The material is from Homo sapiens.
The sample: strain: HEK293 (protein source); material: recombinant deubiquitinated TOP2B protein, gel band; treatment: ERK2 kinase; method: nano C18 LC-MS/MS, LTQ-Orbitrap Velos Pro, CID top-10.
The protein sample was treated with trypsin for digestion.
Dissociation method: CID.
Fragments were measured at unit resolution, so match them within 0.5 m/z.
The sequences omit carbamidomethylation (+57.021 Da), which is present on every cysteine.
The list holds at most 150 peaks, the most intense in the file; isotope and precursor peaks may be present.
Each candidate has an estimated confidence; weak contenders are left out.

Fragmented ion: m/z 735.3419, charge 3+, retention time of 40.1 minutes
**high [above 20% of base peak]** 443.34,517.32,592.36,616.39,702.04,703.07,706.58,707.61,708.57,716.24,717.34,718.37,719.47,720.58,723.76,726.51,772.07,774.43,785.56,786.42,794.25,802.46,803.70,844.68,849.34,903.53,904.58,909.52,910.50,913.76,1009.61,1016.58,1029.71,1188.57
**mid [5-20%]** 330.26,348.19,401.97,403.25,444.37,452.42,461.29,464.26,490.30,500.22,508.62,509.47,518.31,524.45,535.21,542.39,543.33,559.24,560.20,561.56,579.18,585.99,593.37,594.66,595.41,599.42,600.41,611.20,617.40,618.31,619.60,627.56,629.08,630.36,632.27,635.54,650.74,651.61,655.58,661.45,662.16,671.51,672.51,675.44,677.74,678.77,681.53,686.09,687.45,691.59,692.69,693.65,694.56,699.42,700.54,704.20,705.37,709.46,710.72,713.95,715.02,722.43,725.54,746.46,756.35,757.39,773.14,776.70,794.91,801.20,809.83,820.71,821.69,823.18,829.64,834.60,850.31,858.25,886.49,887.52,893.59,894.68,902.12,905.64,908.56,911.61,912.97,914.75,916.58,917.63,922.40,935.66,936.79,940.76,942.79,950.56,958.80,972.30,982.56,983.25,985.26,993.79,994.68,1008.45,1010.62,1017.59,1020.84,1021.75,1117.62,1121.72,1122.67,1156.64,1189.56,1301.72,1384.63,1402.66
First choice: SGGCGAGAGVGGGN(+0.98)GALTWVNNAAK
Match confidence: probable, 95%
Error: -1.7 ppm
Intensity explained: 26%
Bonds covered: 15 of 24
What each peak is:
- y4, 403.25
- y5, 517.32
- y6, 616.39
- y7, 802.46
- y8, 903.53
- y9, 1016.58
- y12^2, 630.36
- y14^2, 687.45
- y15^2, 716.24
- y18^2, 829.64
- y19^2, 858.25
- y20^2, 893.59
- b6, 490.30
- b8, 618.31
- b10, 774.43
- b15^2, 559.24
- b16, 1188.57
- b18, 1402.66
- b18^2, 702.04
- b19^2, 794.91
- b20^2, 844.68
- b24^2, 1029.71
- y6-NH3, 599.42
- y8-NH3, 886.49
- b18-H2O, 1384.63
- y5 iso1, 518.31
- y6 iso1, 617.40
- y8 iso1, 904.58
- y9 iso1, 1017.59
- b16 iso1, 1189.56